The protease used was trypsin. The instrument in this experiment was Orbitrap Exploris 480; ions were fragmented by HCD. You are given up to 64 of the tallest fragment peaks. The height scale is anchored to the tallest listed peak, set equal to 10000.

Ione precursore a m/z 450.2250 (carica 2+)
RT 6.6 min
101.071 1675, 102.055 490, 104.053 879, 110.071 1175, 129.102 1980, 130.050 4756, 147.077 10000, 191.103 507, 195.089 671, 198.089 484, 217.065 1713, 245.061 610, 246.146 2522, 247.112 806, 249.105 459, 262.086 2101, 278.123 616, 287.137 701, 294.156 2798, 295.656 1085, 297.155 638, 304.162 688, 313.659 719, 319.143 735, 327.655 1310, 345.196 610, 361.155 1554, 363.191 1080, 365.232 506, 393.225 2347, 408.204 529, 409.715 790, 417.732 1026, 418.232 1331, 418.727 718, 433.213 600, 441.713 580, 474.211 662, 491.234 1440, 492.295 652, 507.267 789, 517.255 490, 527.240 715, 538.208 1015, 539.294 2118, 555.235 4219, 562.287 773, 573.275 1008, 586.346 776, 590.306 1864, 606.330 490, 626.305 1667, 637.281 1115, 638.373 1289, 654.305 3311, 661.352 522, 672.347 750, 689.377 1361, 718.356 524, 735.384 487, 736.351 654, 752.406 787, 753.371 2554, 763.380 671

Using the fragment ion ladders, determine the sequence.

Precursor record: m/z 450.2250 | charge 2+ | neutral mass 898.435 Da.

Reading from the C-terminal end, the y series starts at water plus a proton (19.018):
y1 147.077: +128.059 = Q
y2 246.146: +99.069 = V
y(n) 539.294: +293.148 = a gap that fits H + R (order open)
y(n) 752.406: +213.112 = a gap that fits G + R, or N + V (order open)
Between the last y ion and the whole peptide (MH+): 147.04 = M(+15.99)

Beginning at a proton (1.007), read the b ions from the N-terminus:
b2 262.086: +261.079 = a gap that fits M(+15.99) + N (order open)
b3 361.155: +99.069 = V
b5 555.235: +194.080 = a gap that fits G + H (order open)
b6 654.305: +99.070 = V
b7 753.371: +99.066 = V
Beyond the last b ion, up to the whole peptide (MH+, less water): 128.06 = Q

Between the cleavages of b 262.086 and y 752.406, by the precursor mass: 114.04 = N

Partial sequence: M(ox)NV<194.080>VVQ.

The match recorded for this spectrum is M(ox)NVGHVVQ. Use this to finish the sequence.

Gap 194.080 -> GH (194.080)
Whole peptide: calculated 898.433 Da, measured 898.435.

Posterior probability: 99%
Peaks accounted for: 147.077 = y1 | 246.146 = y2 | 539.294 = y5 | 752.406 = y7 | 262.086 = b2 | 361.155 = b3 | 555.235 = b5 | 278.123 = b5++ | 654.305 = b6 | 327.655 = b6++ | 753.371 = b7 | 130.050 = y1-NH3 | 735.384 = y7-NH3 | 198.089 = b2-CH4SO | 245.061 = b2-NH3 | 297.155 = b3-CH4SO | 491.234 = b5-CH4SO | 538.208 = b5-NH3 | 590.306 = b6-CH4SO | 637.281 = b6-NH3 | 319.143 = b6-NH3++ | 689.377 = b7-CH4SO | 736.351 = b7-NH3 | 527.240 = a5 | 626.305 = a6 | 441.713 = prec-NH3++ | 195.089 = int. GH | 294.156 = int. VGH | 393.225 = int. VGHV | 101.071 = immonium Q | 104.053 = immonium M | 110.071 = immonium H